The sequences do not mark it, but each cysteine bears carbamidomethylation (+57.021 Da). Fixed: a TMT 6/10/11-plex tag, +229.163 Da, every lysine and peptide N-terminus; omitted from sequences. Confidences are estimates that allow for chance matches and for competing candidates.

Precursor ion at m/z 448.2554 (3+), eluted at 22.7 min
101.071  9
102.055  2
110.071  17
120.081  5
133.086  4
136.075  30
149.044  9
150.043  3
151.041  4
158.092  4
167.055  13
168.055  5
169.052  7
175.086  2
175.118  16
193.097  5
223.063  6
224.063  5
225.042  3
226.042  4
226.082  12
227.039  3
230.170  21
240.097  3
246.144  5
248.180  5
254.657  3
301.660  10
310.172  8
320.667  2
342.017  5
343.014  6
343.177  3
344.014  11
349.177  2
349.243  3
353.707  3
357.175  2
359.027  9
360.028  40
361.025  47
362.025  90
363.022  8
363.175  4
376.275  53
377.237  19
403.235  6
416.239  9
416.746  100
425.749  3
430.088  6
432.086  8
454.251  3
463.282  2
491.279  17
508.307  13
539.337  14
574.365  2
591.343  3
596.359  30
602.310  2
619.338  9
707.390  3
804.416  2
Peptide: FNQQGYK, 99%
Modifications: only the fixed ones | Calculated mass: 1341.7447 Da | Mass error: -0.2 ppm | Bonds covered: 6 of 6 | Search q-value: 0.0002 | Protein match: (Fe-S)-binding protein (DQK91_04180, A0A6P1ZJV7) | Location: 32-38 | Taxon: Oceanidesulfovibrio marinus | Observed mass: 1341.744 Da | Residues the ladder does not order: none
Assignments: imm. Q (101.071); imm. F (120.081); imm. Y (136.075); cleaved tag (230.170); a1 (349.243); y1 (376.275); b1 (377.237); a2 (463.282); b2 (491.279); y2 (539.337); a3 (591.343); y3 (596.359); b3-NH3 (602.310); b3 (619.338); y4-NH3 (707.390); b5 (804.416)

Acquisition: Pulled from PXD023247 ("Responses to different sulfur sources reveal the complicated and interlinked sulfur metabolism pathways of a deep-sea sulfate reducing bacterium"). This sample is of Oceanidesulfovibrio marinus origin. The sample: run type: fraction series; strain: CS1; material: cells. enzyme=trypsin. Fragmentation: HCD; instrument: Q Exactive Plus.